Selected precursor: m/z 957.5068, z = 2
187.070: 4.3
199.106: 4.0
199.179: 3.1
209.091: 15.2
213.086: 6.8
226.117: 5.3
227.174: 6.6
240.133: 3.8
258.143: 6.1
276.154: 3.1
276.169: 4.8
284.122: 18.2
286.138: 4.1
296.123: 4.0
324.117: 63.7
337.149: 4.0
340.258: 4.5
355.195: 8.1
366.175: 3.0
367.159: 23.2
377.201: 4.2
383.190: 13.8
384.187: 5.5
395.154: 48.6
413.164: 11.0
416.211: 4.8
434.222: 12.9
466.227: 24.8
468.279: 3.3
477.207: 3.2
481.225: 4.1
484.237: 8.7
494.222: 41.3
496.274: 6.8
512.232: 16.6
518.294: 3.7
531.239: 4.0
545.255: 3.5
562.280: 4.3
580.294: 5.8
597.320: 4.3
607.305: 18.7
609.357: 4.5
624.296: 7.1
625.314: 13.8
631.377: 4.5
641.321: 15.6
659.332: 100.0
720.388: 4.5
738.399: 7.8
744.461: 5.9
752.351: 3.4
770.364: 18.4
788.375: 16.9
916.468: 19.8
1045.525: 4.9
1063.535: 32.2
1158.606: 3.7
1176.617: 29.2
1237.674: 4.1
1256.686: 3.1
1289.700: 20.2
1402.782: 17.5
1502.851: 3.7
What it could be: {"EPDAVLLLFKEPQGTEK": "99%"}
Elemental formula: C87H140N20O28; Theoretical neutral mass: 1913.0146 Da; Mass error: -8.1 ppm; Intensity explained: 87%; Cleavages seen: 12 of 16; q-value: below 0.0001; Species: Flavobacterium johnsoniae; Precursor neutral mass: 1912.999 Da; Stretches of unproven order: E1-A4, E16-K17
Explained peaks: {"187.07": "internal-DA", "199.11": "a2", "199.18": "internal-LL-CO", "209.09": "b2-H2O", "213.09": "internal-PD", "226.12": "internal-PQ", "227.17": "internal-LL", "258.14": "y2-H2O", "276.15": "y2", "276.17": "internal-FK", "284.12": "internal-PDA", "286.14": "internal-DAV", "324.12": "b3-H2O", "340.26": "internal-LLL", "355.20": "internal-KEP", "377.20": "y3", "383.19": "internal-PDAV", "384.19": "internal-PQGT", "395.15": "b4-H2O", "413.16": "b4", "416.21": "y4-H2O", "434.22": "y4", "484.24": "a5", "494.22": "b5-H2O", "496.27": "internal-PDAVL", "512.23": "b5", "518.29": "internal-LFKE", "545.26": "y5-NH3", "562.28": "y5", "580.29": "y10-NH3 2+", "597.32": "a6", "607.31": "b6-H2O", "609.36": "internal-PDAVLL", "625.31": "b6", "641.32": "y6-H2O", "659.33": "y6", "720.39": "b7-H2O", "738.40": "b7", "770.36": "y7-H2O", "788.38": "y7", "916.47": "y8", "1045.53": "y9-H2O", "1063.54": "y9", "1158.61": "y10-H2O", "1176.62": "y10", "1237.67": "b11-H2O", "1289.70": "y11", "1402.78": "y12"}

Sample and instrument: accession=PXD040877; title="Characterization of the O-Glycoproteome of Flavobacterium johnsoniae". Biological source: Flavobacterium johnsoniae UW101. Sample conditions: strain: UW101; material: soluble fraction; extract: SDS-PAGE gel bands, trypsin digest. Protease for the digest: trypsin. Recorded on Orbitrap Fusion Lumos.